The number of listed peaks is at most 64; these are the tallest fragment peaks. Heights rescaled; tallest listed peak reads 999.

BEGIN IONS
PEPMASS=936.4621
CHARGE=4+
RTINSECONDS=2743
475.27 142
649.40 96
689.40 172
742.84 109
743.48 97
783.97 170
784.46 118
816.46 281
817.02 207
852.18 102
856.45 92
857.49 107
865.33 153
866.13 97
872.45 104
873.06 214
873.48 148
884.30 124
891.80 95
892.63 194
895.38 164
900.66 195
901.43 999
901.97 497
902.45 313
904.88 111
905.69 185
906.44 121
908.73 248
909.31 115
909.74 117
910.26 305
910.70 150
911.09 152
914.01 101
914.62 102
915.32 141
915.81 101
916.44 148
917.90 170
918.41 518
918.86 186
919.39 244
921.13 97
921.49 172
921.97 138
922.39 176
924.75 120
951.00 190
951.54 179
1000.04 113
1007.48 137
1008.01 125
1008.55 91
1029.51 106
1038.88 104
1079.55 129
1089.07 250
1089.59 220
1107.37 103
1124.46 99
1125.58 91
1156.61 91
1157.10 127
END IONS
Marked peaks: y15²⁺ at 901.43, y16²⁺ +V at 951.00, y18²⁺ +YL at 1089.07, b9 at 951.54, b10 +Q at 1079.55, b17²⁺ at 921.97, b19²⁺ +VG at 1000.04, y17²⁺ or y8-H2O at 1007.48
Best match: FQSSAVM(ox)ALQEASEAYLVGLFEDTNLC(cam)AIH(cam)AKR, 0.15 or FQSSAVM(ox)ALQEASEAYLVGLFE(cam)DTNLC(cam)AIHAKR, 0.10 or FQSSAVM(ox)ALQEASEAYLVGLFEDTNLC(cam)AIHAK(cam)R, 0.05 or FQSSAVM(ox)ALQEASEAYLVGLFED(cam)TNLC(cam)AIHAKR, 0.05
Localization is not certain.
Neutral mass: 3741.819 Da

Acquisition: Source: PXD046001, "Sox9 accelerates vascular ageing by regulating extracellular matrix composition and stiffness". The biological source of the sample is Homo sapiens. Sample details: strain: primary aortic vascular smooth muscle cells; material: decellularized extracellular matrix; genotype: control; treatment: EGFP control adenovirus; cell state: young (early passage). Protease: trypsin. Acquisition instrument: Orbitrap Fusion Lumos. The fragment scans are low resolution (about ±0.5 m/z).